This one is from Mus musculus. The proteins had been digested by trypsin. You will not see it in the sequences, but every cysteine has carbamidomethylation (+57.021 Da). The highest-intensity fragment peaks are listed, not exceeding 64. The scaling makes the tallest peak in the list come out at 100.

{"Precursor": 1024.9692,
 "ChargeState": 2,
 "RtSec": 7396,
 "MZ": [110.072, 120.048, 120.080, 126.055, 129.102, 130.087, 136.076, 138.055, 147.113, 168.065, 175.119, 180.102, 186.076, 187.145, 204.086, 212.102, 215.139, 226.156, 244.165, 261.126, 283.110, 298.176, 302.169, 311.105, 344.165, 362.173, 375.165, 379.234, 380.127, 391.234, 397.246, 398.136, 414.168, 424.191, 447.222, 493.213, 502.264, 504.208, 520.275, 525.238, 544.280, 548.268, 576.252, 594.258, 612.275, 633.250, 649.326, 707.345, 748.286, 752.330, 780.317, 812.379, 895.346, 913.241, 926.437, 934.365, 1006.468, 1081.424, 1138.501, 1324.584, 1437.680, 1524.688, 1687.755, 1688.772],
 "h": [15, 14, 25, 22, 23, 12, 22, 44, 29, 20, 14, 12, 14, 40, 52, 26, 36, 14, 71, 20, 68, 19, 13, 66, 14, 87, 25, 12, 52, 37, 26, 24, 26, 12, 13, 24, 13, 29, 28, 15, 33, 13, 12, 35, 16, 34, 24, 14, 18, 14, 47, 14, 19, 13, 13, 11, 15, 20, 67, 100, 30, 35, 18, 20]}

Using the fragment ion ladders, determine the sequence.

Taking the precursor at m/z 1024.9692 with its charge of 2+, we get a neutral mass of 2047.924 Da.

y-ion series, C-terminus onward, starting at 19.018 (water plus a proton):
y1 147.113: +128.095 = K
y2 244.165: +97.052 = P
y3 391.234: +147.069 = F
y4 520.275: +129.041 = E
y5 649.326: +129.051 = E
y6 812.379: +163.053 = Y
y7 926.437: +114.058 = N
y9 1138.501: +212.064 = a gap that fits D + P (order open)
y10 1324.584: +186.083 = W
y11 1437.680: +113.096 = L/I
Delta mass, final y ion to intact peptide (MH+): 611.25 = an unresolved gap

b ladder as read from the N-terminus, with a proton (1.007) as the base:
b2 215.139: +214.132 = a gap that fits L/I + T (order open)
b3 362.173: +147.034 = M(+15.99)
b4 525.238: +163.065 = Y
b5 612.275: +87.037 = S

These steps get as far as <214.132>M[+15.9949]YSLW<212.064>NYEEFPK, leaving the gaps open. L = Leu or Ile.

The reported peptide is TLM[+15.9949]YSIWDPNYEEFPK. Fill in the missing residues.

214.132 = TL (calculated 214.132)
212.064 = DP (calculated 212.080)
Total: 2047.924 Da calculated, 2047.924 Da from the precursor.

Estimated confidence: 99%
Peak annotations: 1324.584 = y10, 362.173 = b3, 244.165 = y2, 283.110 = internal M[+15.9949]Y-CO, 1138.501 = y9, 311.105 = internal M[+15.9949]Y, 380.127 = internal M[+15.9949]YS-H2O, 780.317 = internal PNYEEF, 187.145 = a2, 391.234 = y3, 215.139 = b2, 1524.688 = y12, 594.258 = b5-H2O, 633.250 = internal PNYEE, 1437.680 = y11, 147.113 = y1, 504.208 = internal PNYE, 520.275 = y4, 212.102 = internal PN, 375.165 = internal PNY, 120.080 = imm. F, 649.326 = y5, 398.136 = internal M[+15.9949]YS, 129.102 = y1-H2O, 136.076 = imm. Y, 1688.772 = y13 isotope, 261.126 = internal LM[+15.9949], 298.176 = b3-CH4SO, 1687.755 = y13, 612.275 = b5, 1006.468 = y8-NH3, 525.238 = b4, 707.345 = b6-H2O, 344.165 = b3-H2O, 812.379 = y6, 226.156 = y2-H2O, 926.437 = y7, 502.264 = y4-H2O, 548.268 = b5-CH4SO, 424.191 = internal LM[+15.9949]Y, 130.087 = y1-NH3